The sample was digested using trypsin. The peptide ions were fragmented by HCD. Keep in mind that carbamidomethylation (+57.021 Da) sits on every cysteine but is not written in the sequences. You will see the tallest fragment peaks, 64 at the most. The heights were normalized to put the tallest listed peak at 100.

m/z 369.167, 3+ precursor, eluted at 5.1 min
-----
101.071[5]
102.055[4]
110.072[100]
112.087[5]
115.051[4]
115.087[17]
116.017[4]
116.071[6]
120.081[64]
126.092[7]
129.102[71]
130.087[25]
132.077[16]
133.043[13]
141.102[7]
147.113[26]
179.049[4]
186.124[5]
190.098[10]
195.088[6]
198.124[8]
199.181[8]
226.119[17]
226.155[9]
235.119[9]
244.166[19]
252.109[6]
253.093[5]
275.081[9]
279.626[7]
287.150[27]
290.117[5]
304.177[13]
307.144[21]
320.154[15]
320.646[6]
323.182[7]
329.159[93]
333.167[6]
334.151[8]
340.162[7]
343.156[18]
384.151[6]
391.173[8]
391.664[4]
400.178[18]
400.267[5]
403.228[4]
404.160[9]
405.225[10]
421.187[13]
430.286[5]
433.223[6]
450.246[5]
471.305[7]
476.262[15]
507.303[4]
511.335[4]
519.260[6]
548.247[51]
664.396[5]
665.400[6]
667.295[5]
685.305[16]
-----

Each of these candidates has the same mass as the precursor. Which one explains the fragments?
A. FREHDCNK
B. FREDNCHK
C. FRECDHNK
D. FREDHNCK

Candidate D: FREDHNCK. b and y ions matched in the spectrum: 6 for A, 5 for B, 3 for C and 10 for D.

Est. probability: 0.99
Peak labels: immonium E = 102.055, immonium H = 110.072, immonium R-NH3 = 112.087, immonium F = 120.081, y1-H2O+ = 129.102, y1-NH3+ = 130.087, immonium C(cam) = 133.043, y1+ = 147.113, int HN = 252.109, int DH = 253.093, int NC = 275.081, y4++ = 279.626, b2-NH3+ = 287.150, y2-NH3+ = 290.117, b2+ = 304.177, y2+ = 307.144, b5-H2O++ = 334.151, b5++ = 343.156, b6-H2O++ = 391.173, b6-NH3++ = 391.664, b6++ = 400.178, y3-NH3+ = 404.160, a3+ = 405.225, y3+ = 421.187, b3+ = 433.223, b4+ = 548.247, b5-H2O+ = 667.295, b5+ = 685.305